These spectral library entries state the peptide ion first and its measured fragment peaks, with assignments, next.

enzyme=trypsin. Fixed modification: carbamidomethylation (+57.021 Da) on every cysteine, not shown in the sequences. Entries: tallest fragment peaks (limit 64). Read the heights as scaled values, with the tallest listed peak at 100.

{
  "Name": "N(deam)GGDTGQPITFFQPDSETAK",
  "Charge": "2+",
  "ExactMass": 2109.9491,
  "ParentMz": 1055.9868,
  "MZ": [120.642, 129.102, 136.076, 147.113, 159.076, 183.149, 211.144, 212.463, 217.081, 218.149, 230.077, 274.103, 287.135, 294.180, 312.190, 313.114, 319.197, 330.342, 331.124, 341.451, 345.103, 402.160, 428.138, 441.250, 446.149, 467.153, 485.160, 492.169, 498.194, 502.190, 503.173, 520.199, 535.273, 596.196, 613.219, 614.207, 631.230, 729.341, 734.383, 740.869, 747.350, 795.890, 841.371, 857.394, 858.383, 875.412, 924.403, 1022.477, 1144.523, 1169.546, 1270.592, 1383.674, 1480.727],
  "h": [2, 4, 2, 4, 3, 4, 5, 3, 5, 3, 9, 3, 10, 3, 4, 3, 5, 3, 5, 3, 16, 3, 8, 3, 22, 3, 5, 3, 3, 5, 13, 20, 15, 11, 23, 9, 25, 3, 10, 9, 81, 4, 4, 5, 16, 5, 3, 24, 4, 25, 42, 5, 100],
  "annotation": ["", "y1-H2O+", "", "y1+", "int TG", "int PI-CO", "int PI", "", "int DT", "y2+", "b3+", "int GDT", "int TGQ", "int PIT-H2O", "int PIT", "", "y3+", "", "int GGDT", "", "b4+", "int DTGQ", "b5-H2O+", "", "b5+", "", "b6-H2O+", "", "", "", "b6+", "", "y5+", "", "b7-H2O+", "b7-NH3+", "b7+", "y7-H2O+", "int PITFFQ", "y13++", "y7+", "y14-H2O++", "b9+", "y8-H2O+", "y8-NH3+", "y8+", "b10-H2O+", "y9+", "", "y10+", "y11+", "y12+", "y13+"]
}
Reliability: 99%

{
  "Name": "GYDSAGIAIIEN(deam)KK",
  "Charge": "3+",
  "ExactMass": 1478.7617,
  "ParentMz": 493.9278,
  "MZ": [102.055, 110.071, 120.081, 129.066, 129.102, 130.086, 131.081, 136.076, 143.118, 147.113, 157.133, 159.076, 171.112, 173.128, 175.071, 175.118, 185.055, 185.128, 185.165, 193.097, 197.128, 199.180, 200.139, 201.123, 203.066, 216.098, 217.137, 221.092, 226.118, 227.175, 228.134, 229.117, 233.165, 242.149, 244.092, 244.129, 245.132, 249.126, 249.159, 256.092, 260.196, 274.103, 275.207, 301.187, 307.143, 313.113, 313.186, 317.217, 329.181, 331.124, 390.234, 416.213, 473.283, 475.195, 515.246, 519.277, 529.313, 558.361, 629.397, 632.361, 745.443, 759.352, 816.480, 986.586],
  "h": [4, 11, 21, 5, 28, 11, 7, 91, 10, 18, 8, 8, 6, 5, 5, 7, 10, 5, 10, 100, 4, 9, 5, 11, 7, 7, 9, 11, 13, 4, 5, 4, 6, 10, 19, 6, 12, 8, 4, 11, 8, 5, 13, 4, 5, 6, 5, 5, 7, 21, 7, 4, 5, 10, 5, 12, 4, 12, 25, 19, 16, 5, 42, 13],
  "annotation": ["immonium E", "", "", "int AG", "y1-H2O+", "y1-NH3+", "int SA-CO", "immonium Y", "int GI-CO", "y1+", "int IA-CO", "int SA", "int GI", "", "int DS-CO", "", "int DS-H2O", "int IA", "", "a2+", "", "int II-CO", "", "", "int DS", "int SAG", "", "b2+", "", "int II", "", "", "", "int AGI", "", "int N(deam)K", "", "", "", "int DSA-H2O", "", "int DSA", "y2+", "", "", "", "int AGIA", "", "int SAGI", "int DSAG", "y3+", "", "", "", "", "y4+", "y10++", "", "", "y5+", "y6+", "", "y7+", "y9+"]
}
Reliability: 99%

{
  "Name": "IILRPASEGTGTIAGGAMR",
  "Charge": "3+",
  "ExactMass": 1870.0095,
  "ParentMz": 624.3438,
  "MZ": [120.081, 129.102, 130.086, 136.076, 141.102, 147.112, 157.097, 159.076, 169.097, 175.119, 185.128, 187.144, 199.180, 205.101, 214.142, 214.154, 215.138, 227.175, 254.149, 289.132, 303.348, 434.217, 491.239, 493.237, 496.359, 507.796, 508.296, 519.799, 539.307, 548.310, 562.276, 576.326, 580.825, 589.829, 598.835, 601.355, 632.372, 654.356, 664.447, 675.359, 701.394, 711.379, 751.481, 776.403, 794.411, 804.443, 813.919, 814.414, 822.925, 833.429, 847.493, 852.529, 870.460, 880.529, 918.529, 937.545, 952.481, 1015.587, 1038.592, 1095.611, 1152.636, 1168.670, 1178.651, 1196.661],
  "h": [4, 3, 3, 11, 4, 4, 5, 3, 5, 11, 3, 4, 31, 5, 3, 11, 4, 15, 4, 5, 3, 10, 63, 3, 11, 5, 18, 4, 6, 3, 100, 3, 6, 7, 5, 3, 8, 3, 3, 24, 6, 3, 5, 9, 5, 3, 7, 8, 14, 12, 6, 3, 4, 11, 3, 13, 6, 7, 9, 8, 4, 5, 18, 16],
  "annotation": ["", "", "", "", "int PA-CO", "", "", "int AS", "int PA", "y1+", "int IA", "int TI-CO", "a2+", "", "", "", "int TI", "b2+", "", "y2-NH3+", "", "y4+", "y5+", "", "b4+", "", "", "b10++", "b11-H2O++", "b11++", "y6+", "", "", "b12-H2O++", "b12++", "", "", "", "b6+", "y7+", "", "", "b7+", "y8+", "", "", "y17-H2O++", "y17-NH3++", "y17++", "y9+", "", "a8+", "y18-H2O++", "b8+", "", "b9+", "", "", "b10+", "b11+", "", "a12+", "b12-H2O+", "b12+"]
}
Reliability: 99%